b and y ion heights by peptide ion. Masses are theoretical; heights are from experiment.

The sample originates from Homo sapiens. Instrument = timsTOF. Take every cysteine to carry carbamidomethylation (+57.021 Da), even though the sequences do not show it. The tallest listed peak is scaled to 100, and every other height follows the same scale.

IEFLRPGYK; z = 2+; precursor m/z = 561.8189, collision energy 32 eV
243.1339 43 b2
310.1761 77 y2
367.1976 79 y3
390.2024 100 b3
464.2504 65 y4
503.2864 39 b4
620.3515 8 y5
659.3875 52 b5
733.4355 41 y6
813.4617 34 b7
880.5040 81 y7
976.5251 43 b8
1009.5466 49 y8

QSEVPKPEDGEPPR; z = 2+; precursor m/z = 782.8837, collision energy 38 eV
345.1405 50 b3
369.2245 79 y3
444.2089 18 b4
555.2885 100 y5
669.3566 63 b6
896.4108 44 y8
1121.5586 91 y10
1196.5430 30 b11

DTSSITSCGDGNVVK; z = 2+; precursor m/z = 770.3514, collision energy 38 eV
516.3140 57 y5
605.2777 81 b6
688.3624 56 y7
848.3931 40 y8
935.4251 100 y9
1036.4728 24 y10
1149.5569 7 y11
1195.4531 7 b12

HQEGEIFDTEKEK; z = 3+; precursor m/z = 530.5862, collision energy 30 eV
266.1248 21 b2
276.1554 19 y2
317.6740 12 y5 2+
375.1874 15 y6 2+
395.1674 14 b3
404.2504 34 y3
421.1956 12 b7 2+
448.7216 25 y7 2+
452.1888 27 b4
505.2637 9 y8 2+
533.2930 15 y4
581.2314 100 b5
634.3406 55 y5
694.3155 58 b6
722.3230 9 b12 2+
726.8463 9 y12 2+
749.3676 45 y6
841.3839 5 b7
896.4360 44 y7
956.4108 8 b8
1009.5201 12 y8
1057.4585 8 b9
1186.5011 1 b10
1195.5841 4 y10

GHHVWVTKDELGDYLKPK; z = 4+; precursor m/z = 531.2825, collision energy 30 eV
324.7076 85 y5 2+
332.1466 22 b3
372.2605 31 y3
431.2150 23 b4
467.2738 16 y8 2+
485.3446 29 y4
530.7698 100 b9 2+
589.3086 19 y10 2+
595.2911 57 b10 2+
617.2943 41 b5
648.4079 39 y5
716.3627 32 b6
737.8573 64 b13 2+
820.4564 90 y7
933.5404 43 y8
1062.5830 32 y9

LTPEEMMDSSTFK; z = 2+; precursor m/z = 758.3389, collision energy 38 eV
294.1812 100 y2
569.2930 51 y5
684.3199 94 y6
815.3604 88 y7
832.3579 41 b7
946.4009 71 y8
1075.4435 30 y9
1204.4861 41 y10
1301.5388 28 y11

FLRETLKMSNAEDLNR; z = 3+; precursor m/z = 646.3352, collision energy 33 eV
261.1598 100 b2
416.2014 86 y7 2+
546.3035 42 b4
589.2852 46 y10 2+
646.3155 92 y5
646.3450 72 b11 2+
647.3511 47 b5
760.8723 75 y13 2+
838.9229 94 y14 2+
918.4276 42 y8
1049.4680 41 y9

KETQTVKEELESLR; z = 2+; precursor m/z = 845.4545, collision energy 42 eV
504.2776 100 y4
588.2988 53 b5
617.3617 68 y5
687.3672 36 b6
746.4043 54 y6
875.4469 62 y7
944.5048 67 b8
1003.5419 84 y8
1102.6102 60 y9
1315.6740 19 b11

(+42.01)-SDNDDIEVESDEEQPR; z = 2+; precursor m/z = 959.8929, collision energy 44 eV
272.1717 65 y2
359.1198 43 b3
400.2303 62 y3
474.1467 51 b4
529.2729 92 y4
589.1736 100 b5
658.3155 31 y5
702.2577 24 b6
831.3003 53 b7
860.3745 62 y7
989.4171 71 y8
1088.4855 57 y9
1330.6121 32 y11
1560.6660 10 y13

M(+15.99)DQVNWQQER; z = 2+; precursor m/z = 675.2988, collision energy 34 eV
304.1616 44 y2
391.1282 58 b3
432.2201 25 y3
490.1966 38 b4
560.2787 56 y4
604.2396 12 b5
746.3580 90 y5
860.4009 100 y6
918.3774 14 b7
959.4694 69 y7
1087.5280 36 y8
1202.5549 29 y9

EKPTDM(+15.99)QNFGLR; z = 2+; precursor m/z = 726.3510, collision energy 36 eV
345.2245 40 y3
492.2929 10 y4
571.2722 50 b5
718.3076 100 b6
734.3944 76 y6
846.3662 65 b7
881.4298 19 y7
996.4567 62 y8
1097.5044 63 y9
1194.5571 52 y10
1277.5830 22 b11

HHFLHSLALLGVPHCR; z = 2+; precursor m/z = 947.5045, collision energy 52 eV
275.1251 97 b2
335.1496 45 y2
422.1935 54 b3
472.2085 64 y3
535.2776 59 b4
569.2613 49 y4
725.3511 38 y6
759.3685 48 b6
838.4352 74 y7
943.4897 62 b8
951.5193 100 y8
1056.5737 46 b9
1222.6725 23 y11
1359.7314 45 y12

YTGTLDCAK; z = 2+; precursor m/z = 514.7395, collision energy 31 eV
265.1183 25 b2
378.1806 28 y3
493.2075 79 y4
606.2916 36 y5
707.3392 25 y6
764.3607 100 y7
865.4084 36 y8